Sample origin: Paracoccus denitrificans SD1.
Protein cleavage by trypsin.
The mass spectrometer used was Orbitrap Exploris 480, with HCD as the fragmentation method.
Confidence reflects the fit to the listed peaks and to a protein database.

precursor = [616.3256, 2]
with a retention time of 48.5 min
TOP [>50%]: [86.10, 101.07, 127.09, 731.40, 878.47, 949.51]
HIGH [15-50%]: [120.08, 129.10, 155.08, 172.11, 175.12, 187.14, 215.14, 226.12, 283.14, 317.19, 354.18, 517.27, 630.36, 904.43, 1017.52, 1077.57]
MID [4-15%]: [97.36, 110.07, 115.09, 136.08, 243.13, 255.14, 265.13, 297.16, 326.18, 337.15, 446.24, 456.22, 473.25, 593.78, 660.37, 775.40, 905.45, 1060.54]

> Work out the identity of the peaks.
{"y1 +R": 175.12, "y3 +AA": 317.19, "y4 +E": 446.24, "y5 +A": 517.27, "y6 +L": 630.36, "y7 +T": 731.40, "y8 +F": 878.47, "y9 +A": 949.51, "y10 +Q": 1077.57, "b2 +GP": 155.08, "b3 +Q": 283.14, "b4 +A": 354.18, "y10-NH3": 1060.54, "b3-H2O": 265.13, "b4-NH3": 337.15, "a2": 127.09, "a3": 255.14, "a4": 326.18, "int(PQ)": 226.12, "int(PQA)": 297.16, "immonium L/I": 86.10, "immonium Q": 101.07, "immonium F": 120.08}

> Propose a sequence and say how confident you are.
* GPQAFTLAEAAR: almost certain
Probably co-isolated: TLIEDGLVESR, 2+, precursor 616.33. Ions: b2 215.14, y6 660.37, y7 775.40, y8 904.43, y9 1017.52